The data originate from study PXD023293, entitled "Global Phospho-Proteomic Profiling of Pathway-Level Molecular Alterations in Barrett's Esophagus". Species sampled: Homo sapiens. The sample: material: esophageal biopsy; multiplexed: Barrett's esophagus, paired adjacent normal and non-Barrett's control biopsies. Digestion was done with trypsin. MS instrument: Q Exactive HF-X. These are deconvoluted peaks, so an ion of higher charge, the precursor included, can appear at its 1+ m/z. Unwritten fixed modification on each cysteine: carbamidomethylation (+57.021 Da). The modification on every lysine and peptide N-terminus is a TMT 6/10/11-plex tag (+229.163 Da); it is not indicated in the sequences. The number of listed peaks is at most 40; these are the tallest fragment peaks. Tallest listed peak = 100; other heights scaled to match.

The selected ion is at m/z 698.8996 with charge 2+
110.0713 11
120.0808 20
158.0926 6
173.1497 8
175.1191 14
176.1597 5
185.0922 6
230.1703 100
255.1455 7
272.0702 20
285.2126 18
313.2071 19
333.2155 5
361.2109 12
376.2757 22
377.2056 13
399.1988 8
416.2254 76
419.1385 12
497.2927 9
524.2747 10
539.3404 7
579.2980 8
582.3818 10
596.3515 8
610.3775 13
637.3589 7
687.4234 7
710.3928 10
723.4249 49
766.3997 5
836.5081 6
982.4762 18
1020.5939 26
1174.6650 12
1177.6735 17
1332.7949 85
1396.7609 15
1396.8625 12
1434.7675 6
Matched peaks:
tag ion: 230.1703
y1: 376.2757
b1: 377.2056
b3-CH4SO: 497.2927
y2: 539.3404
b4-CH4SO: 610.3775
y4: 723.4249
y5: 836.5081
y7: 1020.5939
Top hit: M[Oxidation]PSLPSYK
P(correct): 99%
Chemical formula: C58[13C]8H107N11[15N]2O17S
Calculated monoisotopic mass: 1395.7838 Da
Cleavages seen: 5 of 7
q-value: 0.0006
Source protein: Transketolase (TKT, P29401)
Protein positions: 303-310
Species: Homo sapiens
Precursor neutral mass: 1395.785 Da